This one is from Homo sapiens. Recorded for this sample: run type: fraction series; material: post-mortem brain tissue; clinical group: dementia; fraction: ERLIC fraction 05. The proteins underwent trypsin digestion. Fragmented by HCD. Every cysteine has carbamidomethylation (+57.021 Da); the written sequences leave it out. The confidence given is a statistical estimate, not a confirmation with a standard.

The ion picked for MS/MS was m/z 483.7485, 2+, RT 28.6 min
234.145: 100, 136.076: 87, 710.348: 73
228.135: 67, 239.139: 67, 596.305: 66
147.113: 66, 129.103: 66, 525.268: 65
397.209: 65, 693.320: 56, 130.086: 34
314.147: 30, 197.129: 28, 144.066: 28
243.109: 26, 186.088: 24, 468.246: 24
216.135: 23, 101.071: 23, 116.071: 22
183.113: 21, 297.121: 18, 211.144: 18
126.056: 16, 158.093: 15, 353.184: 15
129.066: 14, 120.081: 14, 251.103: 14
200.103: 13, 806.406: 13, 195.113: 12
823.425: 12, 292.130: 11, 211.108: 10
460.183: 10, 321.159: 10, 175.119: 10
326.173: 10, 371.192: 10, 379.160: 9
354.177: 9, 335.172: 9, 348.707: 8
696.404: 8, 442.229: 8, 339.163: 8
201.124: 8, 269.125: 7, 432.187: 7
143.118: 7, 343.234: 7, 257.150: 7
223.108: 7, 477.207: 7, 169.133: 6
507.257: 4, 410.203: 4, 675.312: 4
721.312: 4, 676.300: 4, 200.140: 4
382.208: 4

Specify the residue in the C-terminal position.
Lysine, symbol K.

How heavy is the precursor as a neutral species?
Subtract 1.00728 from the m/z and multiply the result by 2: 965.482 Da.

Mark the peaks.
int AG-CO at 101.071, a1 at 116.071, int AG at 129.066, y1-H2O at 129.103, y1-NH3 at 130.086, imm Y at 136.076, b1 at 144.066, y1 at 147.113, int NA-CO at 158.093, int NA at 186.088, int AGA at 200.103, int LN-CO at 200.140, y2-H2O at 216.135, int YS-CO at 223.108, int LN at 228.135, y2 at 234.145, b2-H2O at 239.139, int NAG at 243.109, int YS at 251.103, b2 at 257.150, int GAY at 292.130, int NAGA at 314.147, b3-H2O at 353.184, b3 at 371.192, int GAYS at 379.160, y3 at 397.209, b4 at 442.229, y4 at 468.246, y5-H2O at 507.257, y5 at 525.268, y6 at 596.305, y7-NH3 at 693.320, y7 at 710.348, y8-NH3 at 806.406, y8 at 823.425

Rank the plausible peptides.
(ac)-TLNAGAYSK (confident, 99%)